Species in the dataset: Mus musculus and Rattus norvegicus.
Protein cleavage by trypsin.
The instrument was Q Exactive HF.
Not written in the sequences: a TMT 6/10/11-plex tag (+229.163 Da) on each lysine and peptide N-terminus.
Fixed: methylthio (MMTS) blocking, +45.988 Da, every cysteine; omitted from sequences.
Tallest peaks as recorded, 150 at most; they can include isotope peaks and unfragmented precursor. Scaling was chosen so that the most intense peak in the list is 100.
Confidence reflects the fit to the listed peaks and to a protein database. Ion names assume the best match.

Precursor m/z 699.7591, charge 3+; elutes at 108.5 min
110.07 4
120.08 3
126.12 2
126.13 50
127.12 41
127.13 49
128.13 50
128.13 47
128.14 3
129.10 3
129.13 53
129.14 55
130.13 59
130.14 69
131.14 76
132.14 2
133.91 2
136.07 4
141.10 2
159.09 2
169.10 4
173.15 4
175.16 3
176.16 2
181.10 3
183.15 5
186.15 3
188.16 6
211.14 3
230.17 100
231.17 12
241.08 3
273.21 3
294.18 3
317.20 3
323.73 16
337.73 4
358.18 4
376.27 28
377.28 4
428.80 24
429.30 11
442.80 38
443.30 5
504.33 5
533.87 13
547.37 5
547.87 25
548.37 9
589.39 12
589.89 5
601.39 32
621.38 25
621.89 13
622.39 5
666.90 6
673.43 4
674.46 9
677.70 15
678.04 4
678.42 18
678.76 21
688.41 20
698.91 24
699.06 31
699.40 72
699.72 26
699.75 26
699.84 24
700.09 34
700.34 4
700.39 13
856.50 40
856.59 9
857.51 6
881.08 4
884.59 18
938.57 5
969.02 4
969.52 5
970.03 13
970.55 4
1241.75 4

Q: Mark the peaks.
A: reporter at 126.12, reporter at 126.13, reporter at 127.12, reporter at 127.13, reporter at 128.13, reporter at 128.13, reporter at 128.14, reporter at 129.13, reporter at 129.14, reporter at 130.13, reporter at 130.14, reporter at 131.14, reporter M+1 at 132.14, PA-28 internal at 141.10, PA internal at 169.10, PI-28 internal at 183.15, PI internal at 211.14, whole tag at 230.17, whole tag M+1 at 231.17, b1 at 317.20, b2^2 at 337.73, PIM(ox) internal at 358.18, y1 at 376.27, y1 M+1 at 377.28, b4^2 at 442.80, b4^2 M+1 at 443.30, y2 at 504.33, b6^2 at 547.87, b6^2 M+1 at 548.37, y3 at 601.39, b7^2 at 621.38, b7^2 M+1 at 621.89, b7^2 M+2 at 622.39, b2 at 674.46, prec-64^3 at 678.42, prec-64^3 M+1 at 678.76, y4 at 688.41, prec^3 at 699.75, prec^3 M+1 at 700.09, y6 at 856.50, a4 at 856.59, y6 M+1 at 857.51, b4 at 884.59, b7 at 1241.75

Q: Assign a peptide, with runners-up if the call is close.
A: SKPIPIM(ox)PASPQK
Confidence: secure

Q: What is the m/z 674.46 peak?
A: Assignment for m/z 674.46: b2, i.e. the first 2 residues (SK), charge 1+.

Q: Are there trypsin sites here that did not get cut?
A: No, none.